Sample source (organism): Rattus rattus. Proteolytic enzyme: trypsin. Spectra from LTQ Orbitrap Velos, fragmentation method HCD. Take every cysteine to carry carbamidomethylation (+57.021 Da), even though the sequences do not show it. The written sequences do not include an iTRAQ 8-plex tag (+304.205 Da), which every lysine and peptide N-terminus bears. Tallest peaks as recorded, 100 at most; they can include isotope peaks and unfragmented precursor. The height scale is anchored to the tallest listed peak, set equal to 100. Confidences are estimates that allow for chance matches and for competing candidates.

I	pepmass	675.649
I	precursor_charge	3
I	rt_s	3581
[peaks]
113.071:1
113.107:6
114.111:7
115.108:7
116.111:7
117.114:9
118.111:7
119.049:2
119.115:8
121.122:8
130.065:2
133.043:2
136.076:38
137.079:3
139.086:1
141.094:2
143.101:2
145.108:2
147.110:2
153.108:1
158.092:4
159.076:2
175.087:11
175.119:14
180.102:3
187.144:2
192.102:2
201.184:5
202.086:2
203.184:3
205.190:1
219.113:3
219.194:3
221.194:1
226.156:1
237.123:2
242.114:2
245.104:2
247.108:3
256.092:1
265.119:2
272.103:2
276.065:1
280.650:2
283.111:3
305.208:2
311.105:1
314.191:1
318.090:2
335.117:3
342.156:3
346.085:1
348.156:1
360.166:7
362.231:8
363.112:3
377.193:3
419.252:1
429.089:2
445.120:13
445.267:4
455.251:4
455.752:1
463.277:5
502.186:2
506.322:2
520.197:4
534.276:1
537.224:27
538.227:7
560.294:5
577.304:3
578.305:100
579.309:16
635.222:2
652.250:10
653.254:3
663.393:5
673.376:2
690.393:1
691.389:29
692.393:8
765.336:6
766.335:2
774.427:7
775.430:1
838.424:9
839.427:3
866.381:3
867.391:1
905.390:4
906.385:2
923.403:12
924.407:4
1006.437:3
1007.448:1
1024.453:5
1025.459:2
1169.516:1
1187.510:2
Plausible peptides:
1) GTDIM[Oxidation]YTGTLDCW[Oxidation]R (0.90)
Modified residues: oxidation on M5 and oxidation on W13; Calculated mass: 2023.9286 Da; Intensity explained: 82%; Bonds covered: 13 of 13
Fragment assignments:
* 113.11 = reporter
* 114.11 = reporter
* 115.11 = reporter
* 116.11 = reporter
* 117.11 = reporter
* 118.11 = reporter
* 119.12 = reporter
* 121.12 = reporter
* 133.04 = immonium C(cam)
* 136.08 = immonium Y
* 137.08 = immonium Y 13C
* 158.09 = y1-NH3+
* 159.08 = internal TG
* 175.12 = y1+
* 237.12 = internal YT-CO
* 247.11 = internal YT-H2O
* 265.12 = internal YT
* 276.07 = internal DC
* 283.11 = internal M[Oxidation]Y-CO
* 305.21 = tag ion
* 311.11 = internal M[Oxidation]Y
* 335.12 = internal CW[Oxidation]-CO
* 360.17 = y2-NH3+
* 362.23 = b1+
* 363.11 = internal CW[Oxidation]
* 377.19 = y2+
* 445.27 = b2-H2O+
* 463.28 = b2+
* 520.20 = y3-NH3+
* 537.22 = y3+
* 538.23 = y3+ 13C
* 560.29 = b3-H2O+
* 578.31 = b3+
* 579.31 = b3+ 13C
* 635.22 = y4-NH3+
* 652.25 = y4+
* 653.25 = y4+ 13C
* 663.39 = a4+
* 673.38 = b4-H2O+
* 691.39 = b4+
* 692.39 = b4+ 13C
* 765.34 = y5+
* 766.34 = y5+ 13C
* 774.43 = b5-CH4SO+
* 775.43 = b5-CH4SO+ 13C
* 838.42 = b5+
* 839.43 = b5+ 13C
* 866.38 = y6+
* 867.39 = y6+ 13C
* 905.39 = y7-H2O+
* 906.39 = y7-H2O+ 13C
* 923.40 = y7+
* 924.41 = y7+ 13C
* 1006.44 = y8-H2O+
* 1007.45 = y8-H2O+ 13C
* 1024.45 = y8+
* 1025.46 = y8+ 13C
* 1169.52 = y9-H2O+
* 1187.51 = y9+